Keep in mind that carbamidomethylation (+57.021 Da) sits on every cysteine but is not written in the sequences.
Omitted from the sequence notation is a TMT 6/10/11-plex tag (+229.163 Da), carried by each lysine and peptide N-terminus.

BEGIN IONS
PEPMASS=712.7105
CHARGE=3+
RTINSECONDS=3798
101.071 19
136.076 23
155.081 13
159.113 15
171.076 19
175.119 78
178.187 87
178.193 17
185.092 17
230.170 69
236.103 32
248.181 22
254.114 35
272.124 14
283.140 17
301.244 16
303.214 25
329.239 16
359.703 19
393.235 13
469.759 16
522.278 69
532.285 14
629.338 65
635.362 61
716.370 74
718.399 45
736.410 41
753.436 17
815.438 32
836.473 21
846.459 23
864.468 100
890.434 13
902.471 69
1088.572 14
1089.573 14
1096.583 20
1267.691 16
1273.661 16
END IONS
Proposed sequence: YELTQPSSVSVSPGQTAR
P(correct): 0.99
Mods: only the fixed ones; Molecular formula: C89[13C]4H151N24[15N]O32; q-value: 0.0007; From protein: Immunoglobulin lambda variable 3-27 (IGLV3-27, P01718); Protein's organism: Homo sapiens; Measured neutral mass: 2135.110 Da
Ion assignments:
y1: 175.12
y5: 532.29
y6: 629.34
y7: 716.37
y8: 815.44
y9: 902.47
y11: 1088.57
b1: 393.24
b2: 522.28
b3: 635.36
b4: 736.41
b5: 864.47
b4-H2O: 718.40
b5-H2O: 846.46
a5: 836.47
int(PG): 155.08
int(PS): 185.09
int(PSS-H2O): 254.11
int(PSS): 272.12
int(PGQ): 283.14
immonium Q: 101.07
immonium Y: 136.08
whole tag: 230.17
y11 13C: 1089.57

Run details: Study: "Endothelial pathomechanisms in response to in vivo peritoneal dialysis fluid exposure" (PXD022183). Sample from Homo sapiens. Enzymatic digestion was performed using trypsin. Spectra were recorded on Q Exactive using HCD fragmentation.